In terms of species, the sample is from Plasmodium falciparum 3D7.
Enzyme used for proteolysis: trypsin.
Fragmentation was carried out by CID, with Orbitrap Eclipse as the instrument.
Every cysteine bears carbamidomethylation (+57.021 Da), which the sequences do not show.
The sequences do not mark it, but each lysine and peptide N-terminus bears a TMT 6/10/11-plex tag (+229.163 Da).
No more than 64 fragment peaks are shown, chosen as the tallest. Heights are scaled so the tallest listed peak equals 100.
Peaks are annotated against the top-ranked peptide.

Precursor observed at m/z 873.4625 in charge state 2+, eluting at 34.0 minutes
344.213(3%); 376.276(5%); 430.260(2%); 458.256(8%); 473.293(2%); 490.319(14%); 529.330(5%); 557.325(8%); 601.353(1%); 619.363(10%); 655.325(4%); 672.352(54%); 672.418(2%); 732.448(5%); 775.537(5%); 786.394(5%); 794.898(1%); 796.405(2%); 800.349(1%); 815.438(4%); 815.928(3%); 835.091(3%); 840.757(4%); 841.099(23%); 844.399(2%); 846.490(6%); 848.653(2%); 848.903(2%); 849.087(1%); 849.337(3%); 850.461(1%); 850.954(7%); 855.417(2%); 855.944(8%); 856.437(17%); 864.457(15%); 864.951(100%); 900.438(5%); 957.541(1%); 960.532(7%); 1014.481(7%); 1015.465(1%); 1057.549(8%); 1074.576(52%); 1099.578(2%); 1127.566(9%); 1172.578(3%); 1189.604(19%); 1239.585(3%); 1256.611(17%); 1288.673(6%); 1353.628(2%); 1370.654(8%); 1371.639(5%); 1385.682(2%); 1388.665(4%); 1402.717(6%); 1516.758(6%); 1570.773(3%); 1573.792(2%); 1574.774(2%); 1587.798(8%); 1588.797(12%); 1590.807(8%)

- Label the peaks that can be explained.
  {"y1 +K": 376.28, "y2 +N": 490.32, "y3 +E": 619.36, "y4 +I": 732.45, "y5 +N": 846.49, "y6 +N": 960.53, "y7 +N": 1074.58, "y8 +D": 1189.60, "y9 +V": 1288.67, "y10 +N": 1402.72, "b1 +N": 344.21, "b2 +N": 458.26, "b3 +V": 557.33, "b4 +D": 672.35, "b5 +N": 786.39, "b6 +N": 900.44, "b7 +N": 1014.48, "b8 +I": 1127.57, "b9 +E": 1256.61, "b10 +N": 1370.65, "y2-NH3": 473.29, "y3-H2O": 601.35, "y7-NH3": 1057.55, "y8-NH3": 1172.58, "y10-NH3": 1385.68, "b4-NH3": 655.33, "b9-NH3": 1239.59, "b10-NH3": 1353.63, "a2": 430.26, "a3": 529.33, "a8": 1099.58, "parent-H2O++": 864.46, "parent-NH3++": 864.95}

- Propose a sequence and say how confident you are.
  NNVDNNNIENK, high